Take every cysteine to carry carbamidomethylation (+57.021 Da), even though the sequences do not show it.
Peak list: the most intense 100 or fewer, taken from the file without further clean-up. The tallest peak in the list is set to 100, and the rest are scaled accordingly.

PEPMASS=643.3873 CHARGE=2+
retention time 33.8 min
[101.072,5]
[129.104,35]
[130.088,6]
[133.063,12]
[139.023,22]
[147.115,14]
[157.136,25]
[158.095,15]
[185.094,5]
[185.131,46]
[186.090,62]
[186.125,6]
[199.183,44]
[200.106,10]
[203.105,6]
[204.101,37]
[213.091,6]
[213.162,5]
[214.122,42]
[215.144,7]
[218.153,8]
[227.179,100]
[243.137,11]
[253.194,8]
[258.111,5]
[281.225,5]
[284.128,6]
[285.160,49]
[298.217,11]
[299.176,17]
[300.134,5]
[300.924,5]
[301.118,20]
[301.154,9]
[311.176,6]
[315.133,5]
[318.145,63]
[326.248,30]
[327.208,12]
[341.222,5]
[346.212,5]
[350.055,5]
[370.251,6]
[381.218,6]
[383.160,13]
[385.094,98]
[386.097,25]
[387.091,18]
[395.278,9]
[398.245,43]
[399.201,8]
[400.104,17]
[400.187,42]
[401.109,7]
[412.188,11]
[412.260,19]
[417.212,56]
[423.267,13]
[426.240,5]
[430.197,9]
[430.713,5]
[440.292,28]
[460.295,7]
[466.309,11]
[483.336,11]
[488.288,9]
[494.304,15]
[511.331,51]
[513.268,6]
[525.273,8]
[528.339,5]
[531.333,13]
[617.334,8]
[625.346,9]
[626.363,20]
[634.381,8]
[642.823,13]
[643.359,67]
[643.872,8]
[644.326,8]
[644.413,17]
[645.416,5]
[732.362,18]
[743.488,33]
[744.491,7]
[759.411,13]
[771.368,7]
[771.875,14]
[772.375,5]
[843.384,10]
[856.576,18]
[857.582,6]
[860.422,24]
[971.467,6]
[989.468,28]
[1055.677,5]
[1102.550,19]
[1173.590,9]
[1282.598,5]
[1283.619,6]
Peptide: ETAQIVLAANKK (prob. 90%)
Mods: none; Monoisotopic mass: 1284.7402 Da; Share of listed intensity explained: 12%; Bonds covered: 6 of 11
Peak annotations:
Q immonium 101.072
y1-H2O 129.104
y1-NH3 130.088
y1 147.115
a2 203.105
b2-H2O 213.091
b3-H2O 284.128
b4-H2O 412.188
b4 430.197
y4 460.295
b5-H2O 525.273
y10(2+) 528.339
y5 531.333
prec-H2O(2+) 634.381
y7 743.488
y7 M+1 744.491
y8 856.576
y8 M+1 857.582
y10 1055.677
Likely co-fragmented peptide: IALEQDEAAQAK, charge 2, m/z 643.84; its peaks: b2 185.131, y2 218.153, b3 298.217, y3 346.212, y5 488.288, y6 617.334, y7 732.362, y8 860.422, y9 989.468, y10 1102.550, y11 1173.590

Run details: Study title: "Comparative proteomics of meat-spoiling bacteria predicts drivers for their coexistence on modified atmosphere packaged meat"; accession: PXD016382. The peptides come from proteins digested with trypsin. The spectra come from Q Exactive HF-X, and fragmentation was by HCD.